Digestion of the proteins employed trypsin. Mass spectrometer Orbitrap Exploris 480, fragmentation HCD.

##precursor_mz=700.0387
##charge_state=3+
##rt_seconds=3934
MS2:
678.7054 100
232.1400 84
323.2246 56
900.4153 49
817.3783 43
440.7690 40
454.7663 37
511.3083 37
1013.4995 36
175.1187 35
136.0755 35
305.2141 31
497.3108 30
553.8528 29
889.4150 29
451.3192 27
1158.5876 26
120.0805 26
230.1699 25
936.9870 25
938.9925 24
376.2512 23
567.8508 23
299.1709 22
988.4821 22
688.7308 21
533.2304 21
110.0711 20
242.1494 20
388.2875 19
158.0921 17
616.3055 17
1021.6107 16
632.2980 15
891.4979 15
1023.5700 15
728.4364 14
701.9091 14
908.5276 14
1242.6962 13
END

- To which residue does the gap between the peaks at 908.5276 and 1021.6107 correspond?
  The gap comes to 113.0831. The residue that fits is leucine or isoleucine (L/I), residue mass 113.0841.

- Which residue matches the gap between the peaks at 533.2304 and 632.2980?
  Between the peaks lies a gap of 99.0676, matching valine (V), for which the residue mass is 99.0684.

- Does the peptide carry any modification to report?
  Yes. To report: a TMTpro tag on the N-terminus and oxidation on M8.

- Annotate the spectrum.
  imm. Y at 136.0755, y1-NH3+ at 158.0921, y1+ at 175.1187, y2+ at 232.1400, cleaved tag at 305.2141, b5++ at 454.7663, b6++ at 511.3083, y5+ at 533.2304, b7++ at 567.8508, y6+ at 632.2980, p-CH4SO+++ at 678.7054, b4-NH3+ at 728.4364, y8+ at 817.3783, b5-NH3+ at 891.4979, y9-CH4SO+ at 900.4153, b5+ at 908.5276, y10-CH4SO+ at 1013.4995, b6+ at 1021.6107

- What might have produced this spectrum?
  [+304.2071]-RGLNYIIM[+15.9949]GQVGEDGR (0.99)